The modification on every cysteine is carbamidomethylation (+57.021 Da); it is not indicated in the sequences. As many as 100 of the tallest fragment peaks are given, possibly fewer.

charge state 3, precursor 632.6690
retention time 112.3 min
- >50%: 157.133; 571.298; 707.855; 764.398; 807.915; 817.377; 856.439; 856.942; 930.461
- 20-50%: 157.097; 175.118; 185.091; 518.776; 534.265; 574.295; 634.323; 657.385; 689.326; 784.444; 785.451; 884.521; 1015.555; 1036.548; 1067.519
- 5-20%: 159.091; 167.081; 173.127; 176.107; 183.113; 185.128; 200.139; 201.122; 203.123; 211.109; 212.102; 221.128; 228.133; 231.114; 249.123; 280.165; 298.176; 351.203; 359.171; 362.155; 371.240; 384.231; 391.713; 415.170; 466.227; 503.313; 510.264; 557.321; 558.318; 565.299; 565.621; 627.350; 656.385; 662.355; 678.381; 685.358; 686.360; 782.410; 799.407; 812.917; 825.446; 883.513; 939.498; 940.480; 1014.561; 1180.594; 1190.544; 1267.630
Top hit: ALPSLFSLHLQDNAVDR [very high]
Chemical formula: C84H134N24O26; Mass error: -2.6 ppm; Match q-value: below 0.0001; Taxon: Homo sapiens
Marked peaks:
m/z 807.92: y14²⁺
m/z 856.94: y15²⁺ iso1
m/z 571.30: y15³⁺
m/z 157.13: a2
m/z 930.46: y8
m/z 764.40: y13²⁺
m/z 856.44: y15²⁺
m/z 707.86: y12²⁺
m/z 817.38: y7
m/z 1067.52: y9
m/z 175.12: y1
m/z 534.27: y9²⁺
m/z 185.09: int. PS
m/z 574.30: y5
m/z 157.10: int. PS-CO
m/z 634.32: y11²⁺
m/z 689.33: y6
m/z 201.12: int. SL
m/z 185.13: b2
m/z 1267.63: y11
m/z 280.17: int. LPS-H2O
m/z 183.11: int. SL-H2O
m/z 1180.59: y10
m/z 799.41: y14-NH3²⁺
m/z 298.18: int. LPS
m/z 167.08: int. PS-H2O
m/z 351.20: b4-H2O
m/z 173.13: int. SL-CO
Likely co-fragmented peptide: FTMVQVWPVR, 2+, precursor 631.84. Ions: b2 249.12, y3 371.24, y4 557.32, y5 656.39, y6 784.44, y7 883.51

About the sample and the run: Species: Homo sapiens. Sample details: material: retinal pigment epithelium, organelle-enriched fraction; clinical group: early AMD (Minnesota Grading System stage 2). Digestion was done with trypsin. The experiment used Orbitrap Fusion Lumos as its mass spectrometer.